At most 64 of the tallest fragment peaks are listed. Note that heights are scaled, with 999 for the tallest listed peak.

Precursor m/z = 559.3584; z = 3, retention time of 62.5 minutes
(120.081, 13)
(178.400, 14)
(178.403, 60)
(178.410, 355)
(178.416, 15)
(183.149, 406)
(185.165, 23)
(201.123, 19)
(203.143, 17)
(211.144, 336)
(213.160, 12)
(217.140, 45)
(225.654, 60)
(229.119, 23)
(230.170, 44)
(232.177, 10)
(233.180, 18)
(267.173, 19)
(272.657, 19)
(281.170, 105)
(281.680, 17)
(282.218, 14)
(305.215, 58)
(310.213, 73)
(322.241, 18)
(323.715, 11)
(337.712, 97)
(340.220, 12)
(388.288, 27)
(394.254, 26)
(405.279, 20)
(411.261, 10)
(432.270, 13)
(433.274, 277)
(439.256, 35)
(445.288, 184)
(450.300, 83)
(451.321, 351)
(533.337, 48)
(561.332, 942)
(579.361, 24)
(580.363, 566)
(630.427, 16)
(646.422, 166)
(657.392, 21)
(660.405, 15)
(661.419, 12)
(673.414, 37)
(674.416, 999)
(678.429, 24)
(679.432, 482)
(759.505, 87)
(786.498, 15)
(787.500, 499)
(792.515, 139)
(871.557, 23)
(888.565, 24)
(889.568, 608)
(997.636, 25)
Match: (+304.21)-QQLIPLVEK(+304.21), 0.99
Mods: a TMTpro tag on the N-terminus and a TMTpro tag on K9
Precursor error: +0.3 ppm
Intensity explained: 84%
Cleavages seen: 8 of 8
Protein match: Ubiquitin carboxyl-terminal hydrolase isozyme L5 (UCHL5, Q9Y5K5)
Labelled peaks: int. IP-CO (183.149); int. LV-CO (185.165); int. VE-CO (201.123); int. IP (211.144); int. LV (213.160); int. VE (229.119); y_2-H2O^2+ (281.680); intact tag (305.215); int. PLV (310.213); y_3^2+ (340.220); a_1 (405.279); b_1 (433.274); int. PLVE (439.256); y_5^2+ (445.288); y_1 (451.321); a_2 (533.337); b_2 (561.332); y_2 (580.363); a_3 (646.422); b_3-NH3 (657.392); y_3-H2O (661.419); b_3 (674.416); y_3 (679.432); a_4 (759.505); b_4 (787.500); y_4 (792.515); y_5-H2O (871.557); y_5 (889.568); b_6 (997.636)

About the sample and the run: The sample derives from Homo sapiens. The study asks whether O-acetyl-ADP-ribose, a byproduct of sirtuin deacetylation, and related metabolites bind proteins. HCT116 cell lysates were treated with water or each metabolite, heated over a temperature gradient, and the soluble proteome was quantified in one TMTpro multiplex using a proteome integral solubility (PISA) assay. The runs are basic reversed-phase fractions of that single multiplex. Conditions of this sample: strain: HCT116; material: cell lysate; extract: soluble fraction after 48-58 °C heat gradient; multiplexed treatments: water control, O-acetyl-ADP-ribose, ADP-ribose, nicotinamide, NAD, AMP (1 mM each). Proteolytic enzyme: trypsin. Acquired on Orbitrap Fusion Lumos with HCD.